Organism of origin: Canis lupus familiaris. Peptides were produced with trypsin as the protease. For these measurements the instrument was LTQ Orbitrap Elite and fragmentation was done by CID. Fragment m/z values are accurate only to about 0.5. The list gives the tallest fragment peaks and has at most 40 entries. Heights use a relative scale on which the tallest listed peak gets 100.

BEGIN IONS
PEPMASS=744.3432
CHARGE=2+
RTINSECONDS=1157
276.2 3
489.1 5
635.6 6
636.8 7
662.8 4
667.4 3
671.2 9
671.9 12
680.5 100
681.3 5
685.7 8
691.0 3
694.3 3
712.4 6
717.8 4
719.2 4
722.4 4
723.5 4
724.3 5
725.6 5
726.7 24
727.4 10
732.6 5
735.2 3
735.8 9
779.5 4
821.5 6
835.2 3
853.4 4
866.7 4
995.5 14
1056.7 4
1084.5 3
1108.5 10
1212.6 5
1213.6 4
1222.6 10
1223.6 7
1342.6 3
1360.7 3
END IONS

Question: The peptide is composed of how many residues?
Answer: Number of residues: 12.

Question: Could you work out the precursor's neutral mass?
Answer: 1486.672 Da; that is (m/z − 1.00728) times 2.

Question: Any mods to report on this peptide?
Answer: Yes. Reportable: propionamide on C5.

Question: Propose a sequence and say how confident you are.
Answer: KHNLC(+71.04)GETEEEK, 0.90

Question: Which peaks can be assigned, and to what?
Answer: y2 = 276.2; y5 = 635.6; b5 = 667.4; b11^2 or y11-H2O^2 = 671.2; y11^2 = 680.5; b6 = 724.3; y7 = 821.5; b7 = 853.4; y8 = 995.5; y9 = 1108.5; b10 = 1212.6; b10 iso1 = 1213.6; y10 = 1222.6; y10 iso1 = 1223.6; y11-NH3 = 1342.6